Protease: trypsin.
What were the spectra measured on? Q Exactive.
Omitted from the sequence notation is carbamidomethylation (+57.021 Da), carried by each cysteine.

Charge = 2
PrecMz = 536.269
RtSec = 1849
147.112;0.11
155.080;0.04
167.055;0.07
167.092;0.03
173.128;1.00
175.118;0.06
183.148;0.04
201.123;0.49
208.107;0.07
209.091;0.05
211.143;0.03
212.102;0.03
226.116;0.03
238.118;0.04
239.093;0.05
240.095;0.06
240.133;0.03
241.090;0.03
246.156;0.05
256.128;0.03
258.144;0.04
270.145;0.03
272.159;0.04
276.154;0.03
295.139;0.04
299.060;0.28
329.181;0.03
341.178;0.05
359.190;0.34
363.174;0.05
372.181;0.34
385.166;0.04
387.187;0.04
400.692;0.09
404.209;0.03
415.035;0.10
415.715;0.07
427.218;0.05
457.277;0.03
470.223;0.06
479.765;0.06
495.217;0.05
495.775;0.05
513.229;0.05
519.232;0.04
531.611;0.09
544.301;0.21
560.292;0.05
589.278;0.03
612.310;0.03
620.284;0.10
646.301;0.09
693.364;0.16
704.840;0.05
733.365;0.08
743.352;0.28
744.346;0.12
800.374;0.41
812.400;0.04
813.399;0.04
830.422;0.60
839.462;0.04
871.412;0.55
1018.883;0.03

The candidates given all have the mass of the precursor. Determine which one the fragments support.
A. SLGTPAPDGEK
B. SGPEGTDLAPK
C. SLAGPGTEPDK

It is C, SLAGPGTEPDK. A count of matched b and y ions gives 6 for A, 4 for B and 12 for C.

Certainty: 99%
Interpreted peaks: 173.128 a2, 871.412 y9, 201.123 b2, 800.374 y8, 359.190 y3, 372.181 y7^2, 743.352 y7, 147.112 y1, 646.301 y6, 400.692 y8^2, 470.223 y4-18, 341.178 y3-18, 363.174 y7-18^2, 155.080 internal-GP, 272.159 b3, 238.118 internal-PGT-18, 226.116 internal-AGP, 329.181 b4, 589.278 y5, 212.102 internal-GPG, 256.128 internal-PGT